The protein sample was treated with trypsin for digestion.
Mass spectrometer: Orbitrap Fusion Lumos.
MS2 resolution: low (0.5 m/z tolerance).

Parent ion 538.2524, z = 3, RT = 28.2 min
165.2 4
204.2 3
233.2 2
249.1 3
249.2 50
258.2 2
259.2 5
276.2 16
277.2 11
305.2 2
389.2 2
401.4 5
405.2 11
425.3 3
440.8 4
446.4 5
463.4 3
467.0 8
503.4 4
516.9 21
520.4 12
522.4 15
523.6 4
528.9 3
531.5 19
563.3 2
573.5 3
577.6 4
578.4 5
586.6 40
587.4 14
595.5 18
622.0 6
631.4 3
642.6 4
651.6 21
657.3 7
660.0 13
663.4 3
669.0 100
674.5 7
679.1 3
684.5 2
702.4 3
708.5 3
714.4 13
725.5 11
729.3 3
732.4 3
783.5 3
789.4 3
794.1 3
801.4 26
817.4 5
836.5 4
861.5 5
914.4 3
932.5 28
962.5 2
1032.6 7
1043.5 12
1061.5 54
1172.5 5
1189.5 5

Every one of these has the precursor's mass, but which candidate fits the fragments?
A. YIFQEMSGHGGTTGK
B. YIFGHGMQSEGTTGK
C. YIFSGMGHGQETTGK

Answer: A
b and y ions with a match: 17 for A, 9 for B and 10 for C.

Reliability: 99%
Peak assignments: 204.2 y2, 249.2 a2, 259.2 b2-H2O, 305.2 y3, 389.2 y4-NH3, 401.4 y9++, 463.4 y5, 520.4 y6, 522.4 y11-H2O++, 531.5 y11++, 586.6 y12-H2O++, 595.5 y12++ or b11-H2O++, 657.3 y7, 660.0 y13-H2O++, 663.4 b5-H2O, 669.0 y13++, 714.4 y8, 725.5 y14++, 801.4 y9, 914.4 y10-H2O, 932.5 y10, 1043.5 y11-H2O, 1061.5 y11, 1172.5 y12-NH3